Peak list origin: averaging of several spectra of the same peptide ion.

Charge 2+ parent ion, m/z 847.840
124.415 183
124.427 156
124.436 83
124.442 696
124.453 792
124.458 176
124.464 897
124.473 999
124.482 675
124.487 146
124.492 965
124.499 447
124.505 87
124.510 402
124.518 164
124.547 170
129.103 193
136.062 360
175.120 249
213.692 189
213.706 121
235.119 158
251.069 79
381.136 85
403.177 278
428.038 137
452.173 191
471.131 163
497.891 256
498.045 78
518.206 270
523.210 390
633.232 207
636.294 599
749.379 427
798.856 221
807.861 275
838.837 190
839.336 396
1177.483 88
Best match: RMDDDEEITY[+79.9663]TAR, probability 65% or RMDDDEEIT[+79.9663]YTAR, probability 15% or RMDDDEEITYT[+79.9663]AR, probability 10%
The peaks do not settle the modification site.
Fragment matches for the first candidate: 839.336: p-NH3++; 403.177: b3; 518.206: b4; 175.120: y1; 798.856: p-H3PO4++; 633.232: b5; 838.837: p-H2O++; 1177.483: y9

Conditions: Sample source (organism): Escherichia coli. These are HCD spectra.